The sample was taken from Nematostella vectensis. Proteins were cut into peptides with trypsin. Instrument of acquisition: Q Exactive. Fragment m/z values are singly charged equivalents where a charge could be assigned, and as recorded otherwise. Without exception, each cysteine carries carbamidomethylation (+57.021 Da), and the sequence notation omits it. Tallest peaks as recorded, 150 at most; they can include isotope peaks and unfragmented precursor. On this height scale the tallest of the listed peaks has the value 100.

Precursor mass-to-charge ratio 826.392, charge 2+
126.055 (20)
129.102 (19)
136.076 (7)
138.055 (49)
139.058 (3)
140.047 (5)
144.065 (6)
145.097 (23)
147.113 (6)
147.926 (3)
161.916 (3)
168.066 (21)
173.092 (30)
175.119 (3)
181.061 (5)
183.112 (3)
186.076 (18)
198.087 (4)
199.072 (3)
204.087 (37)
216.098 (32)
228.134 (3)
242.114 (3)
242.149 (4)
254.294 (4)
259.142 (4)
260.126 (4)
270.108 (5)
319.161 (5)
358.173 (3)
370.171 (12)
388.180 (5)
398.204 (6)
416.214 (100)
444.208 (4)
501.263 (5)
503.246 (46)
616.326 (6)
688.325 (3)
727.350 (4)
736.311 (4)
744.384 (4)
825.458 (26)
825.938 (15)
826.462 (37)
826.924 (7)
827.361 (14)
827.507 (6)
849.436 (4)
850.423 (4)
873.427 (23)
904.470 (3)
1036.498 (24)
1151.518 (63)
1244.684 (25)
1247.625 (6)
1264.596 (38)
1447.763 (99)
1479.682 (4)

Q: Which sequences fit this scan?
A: TASQLDYEQLSPGDK - 99%

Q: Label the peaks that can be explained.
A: y1-H2O = 129.102 | immonium Y = 136.076 | a2 = 145.097 | y1 = 147.113 | b2 = 173.092 | int(SQ-H2O) = 198.087 | int(SQ) = 216.098 | b3-H2O = 242.114 | int(QL) = 242.149 | b3 = 260.126 | int(PGD) = 270.108 | y3 = 319.161 | b4-H2O = 370.171 | b4 = 388.180 | y4-H2O = 398.204 | y4 = 416.214 | int(SQLD) = 444.208 | b5 = 501.263 | y5 = 503.246 | y6 = 616.326 | y12-NH3 2+ = 688.325 | y7-NH3 = 727.350 | y7 = 744.384 | y8 = 873.427 | y9 = 1036.498 | y10 = 1151.518 | y11 = 1264.596 | y13 = 1479.682